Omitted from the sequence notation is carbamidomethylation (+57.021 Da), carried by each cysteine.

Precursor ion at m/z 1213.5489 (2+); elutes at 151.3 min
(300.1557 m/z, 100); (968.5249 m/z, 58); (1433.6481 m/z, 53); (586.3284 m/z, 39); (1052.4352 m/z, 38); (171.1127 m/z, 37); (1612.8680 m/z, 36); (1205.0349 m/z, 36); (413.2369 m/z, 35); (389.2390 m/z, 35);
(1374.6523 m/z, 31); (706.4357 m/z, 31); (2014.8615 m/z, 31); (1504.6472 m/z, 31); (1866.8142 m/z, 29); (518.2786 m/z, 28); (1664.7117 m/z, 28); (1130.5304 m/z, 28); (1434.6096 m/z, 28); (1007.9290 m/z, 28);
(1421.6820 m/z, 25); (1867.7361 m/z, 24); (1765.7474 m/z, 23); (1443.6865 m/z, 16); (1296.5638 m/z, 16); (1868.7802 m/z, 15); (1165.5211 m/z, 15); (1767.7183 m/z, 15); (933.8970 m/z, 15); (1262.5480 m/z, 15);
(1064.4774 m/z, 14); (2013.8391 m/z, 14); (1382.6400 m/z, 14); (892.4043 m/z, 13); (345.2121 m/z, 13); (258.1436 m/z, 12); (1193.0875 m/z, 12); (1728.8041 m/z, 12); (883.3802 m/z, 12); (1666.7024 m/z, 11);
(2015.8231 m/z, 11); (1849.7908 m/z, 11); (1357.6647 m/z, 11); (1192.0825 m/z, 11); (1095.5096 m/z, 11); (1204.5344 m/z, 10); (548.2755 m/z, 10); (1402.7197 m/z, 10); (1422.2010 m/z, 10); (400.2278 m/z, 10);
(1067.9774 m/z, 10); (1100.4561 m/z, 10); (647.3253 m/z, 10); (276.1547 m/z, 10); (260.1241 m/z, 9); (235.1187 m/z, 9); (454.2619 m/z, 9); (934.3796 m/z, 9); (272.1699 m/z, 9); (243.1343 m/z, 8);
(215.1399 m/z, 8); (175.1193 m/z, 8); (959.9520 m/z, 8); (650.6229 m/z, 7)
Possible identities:
  AVEIFTTCAHMICNMEELEK [firm, 99%]
Calculated mass: 2425.0786 Da
Precursor error: +1.9 ppm
Share of listed intensity explained: 48%
Taxon: Homo sapiens
Observed mass: 2425.083 Da
Fragment assignments: 171.1127 b2 | 215.1399 int EI-CO | 243.1343 int EI | 258.1436 y2-H2O | 276.1547 y2 | 300.1557 b3 | 389.2390 y3 | 413.2369 b4 | 518.2786 y4 | 647.3253 y5 | 883.3802 y14(2+) | 892.4043 y7 | 933.8970 y15(2+) | 1052.4352 y8 | 1130.5304 b10 | 1165.5211 y9 | 1204.5344 parent-H2O(2+) | 1205.0349 parent-NH3(2+) | 1296.5638 y10 | 1374.6523 b12 | 1504.6472 y12 | 1664.7117 y13 | 1765.7474 y14 | 1866.8142 y15 | 2013.8391 y16

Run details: Sampled organism(s): Homo sapiens. Sample details: strain: LoVo. The sample was digested using trypsin. The spectra were recorded with HCD fragmentation.